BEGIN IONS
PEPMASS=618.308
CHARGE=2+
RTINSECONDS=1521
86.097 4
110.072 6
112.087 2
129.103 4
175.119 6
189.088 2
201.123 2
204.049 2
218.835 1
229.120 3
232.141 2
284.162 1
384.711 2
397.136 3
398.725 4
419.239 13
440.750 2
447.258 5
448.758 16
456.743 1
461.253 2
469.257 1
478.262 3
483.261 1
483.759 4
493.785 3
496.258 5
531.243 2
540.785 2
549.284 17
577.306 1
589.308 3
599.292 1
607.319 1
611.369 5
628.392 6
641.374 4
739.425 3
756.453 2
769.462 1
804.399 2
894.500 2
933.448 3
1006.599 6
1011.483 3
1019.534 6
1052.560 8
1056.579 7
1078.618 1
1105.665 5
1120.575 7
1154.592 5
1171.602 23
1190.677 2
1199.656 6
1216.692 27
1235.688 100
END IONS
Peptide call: DTGEKM[+15.9949]NVIGR
Estimated confidence: fairly confident, 90%
Elemental formula: C49H86N16O19S
From protein: Sideroflexin-2 (SFXN2, Q96NB2)
Organism: Homo sapiens
Measured neutral mass: 1234.601 Da
Ions assigned:
Imm-L/I 86.10
Imm-R-NH3 112.09
y1 175.12
a2 189.09
y2 232.14
b5 531.24
y6-CH4SO 641.37
y9 1019.53
y10-CH4SO 1056.58
y10 1120.58

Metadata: The sample analysed here came from Homo sapiens. The sample: extract: MHC class I immunoprecipitated peptides. Digestion: none; peptides measured without protease treatment. The experiment used orbitrap as its mass spectrometer.